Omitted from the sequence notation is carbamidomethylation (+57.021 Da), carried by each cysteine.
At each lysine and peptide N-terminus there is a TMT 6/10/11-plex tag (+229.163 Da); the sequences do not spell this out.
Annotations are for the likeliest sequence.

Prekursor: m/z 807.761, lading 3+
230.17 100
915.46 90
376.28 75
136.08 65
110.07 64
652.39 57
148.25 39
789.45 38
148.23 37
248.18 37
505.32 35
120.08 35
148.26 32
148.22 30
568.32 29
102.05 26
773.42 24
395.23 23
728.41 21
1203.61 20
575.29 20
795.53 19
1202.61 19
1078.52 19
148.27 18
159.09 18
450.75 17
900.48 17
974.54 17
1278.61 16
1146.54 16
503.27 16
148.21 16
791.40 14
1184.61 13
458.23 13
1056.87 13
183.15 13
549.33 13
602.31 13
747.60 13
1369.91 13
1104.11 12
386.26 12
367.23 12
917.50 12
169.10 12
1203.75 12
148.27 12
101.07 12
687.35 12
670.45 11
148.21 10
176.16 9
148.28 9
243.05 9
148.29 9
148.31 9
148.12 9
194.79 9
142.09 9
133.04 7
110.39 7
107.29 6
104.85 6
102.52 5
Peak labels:
mz,ion
376.28,y1 +K
505.32,y2 +E
652.39,y3 +F
789.45,y4 +H
395.23,y4(2+)
917.50,y5 +Q
503.27,b3 +ADS
687.35,b5 +PS
915.46,b7 +ID
1078.52,b8 +Y
1278.61,b10 +AE
900.48,y5-NH3
450.75,y5-NH3(2+)
101.07,imm(Q)
102.05,imm(E)
110.07,imm(H)
120.08,imm(F)
136.08,imm(Y)
230.17,whole tag
Possible peptides:
- ADSPSIDYAELLQHFEK	0.99
Modified residues: only the fixed ones; Molecular formula: C104[13C]8H171N23[15N]2O34; Monoisotopic mass: 2420.2629 Da; Explained intensity: 50%; Bond coverage: 10 of 16; Protein match: Protein VAC14 homolog (VAC14, A0ABI7WB28); Position in protein: 742-758; Organism: Felis catus; Observed mass: 2420.261 Da; Order not fixed by the main ion series: A1-S3, P4-S5, I6-D7, A9-E10

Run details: The biological material was derived from Felis catus. Proteins were proteolysed with trypsin. MS instrument: Orbitrap Fusion Lumos.